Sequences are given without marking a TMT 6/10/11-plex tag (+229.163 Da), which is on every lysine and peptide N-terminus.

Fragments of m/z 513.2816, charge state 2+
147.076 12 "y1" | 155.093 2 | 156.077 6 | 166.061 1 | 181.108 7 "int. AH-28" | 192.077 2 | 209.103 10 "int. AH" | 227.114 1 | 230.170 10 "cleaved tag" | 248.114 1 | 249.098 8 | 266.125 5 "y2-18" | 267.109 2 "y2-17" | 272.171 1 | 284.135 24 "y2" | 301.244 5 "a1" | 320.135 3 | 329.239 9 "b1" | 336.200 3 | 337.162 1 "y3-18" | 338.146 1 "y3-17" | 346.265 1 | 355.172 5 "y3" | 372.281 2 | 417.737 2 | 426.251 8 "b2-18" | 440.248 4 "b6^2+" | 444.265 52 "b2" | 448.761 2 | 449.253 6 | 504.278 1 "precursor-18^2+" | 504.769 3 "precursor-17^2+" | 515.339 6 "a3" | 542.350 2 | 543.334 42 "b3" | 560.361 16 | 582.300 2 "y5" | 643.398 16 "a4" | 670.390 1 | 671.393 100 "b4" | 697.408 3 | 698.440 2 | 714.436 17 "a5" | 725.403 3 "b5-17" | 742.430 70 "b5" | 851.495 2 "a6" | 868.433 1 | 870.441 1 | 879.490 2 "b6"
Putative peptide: VDVQAHQ
How sure: very strong
Modified residues: only the fixed ones | Formula: C41[13C]4H73N12[15N]O14 | Monoisotopic mass: 1024.5504 Da | Matched intensity: 86% | Backbone bonds with an ion: 6 of 6 | Order not fixed by the main ion series: none

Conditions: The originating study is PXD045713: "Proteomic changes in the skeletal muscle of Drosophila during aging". This one is from Drosophila melanogaster. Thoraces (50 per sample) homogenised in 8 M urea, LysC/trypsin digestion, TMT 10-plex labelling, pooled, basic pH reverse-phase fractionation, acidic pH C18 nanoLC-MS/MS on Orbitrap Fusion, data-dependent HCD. Experimental condition: run type: fraction series; strain: w1118; material: thorax (skeletal muscle), male; mixed conditions: age 1 week and 8 weeks; fraction: 6. Digestion was done with trypsin. Measured on Orbitrap Fusion (HCD).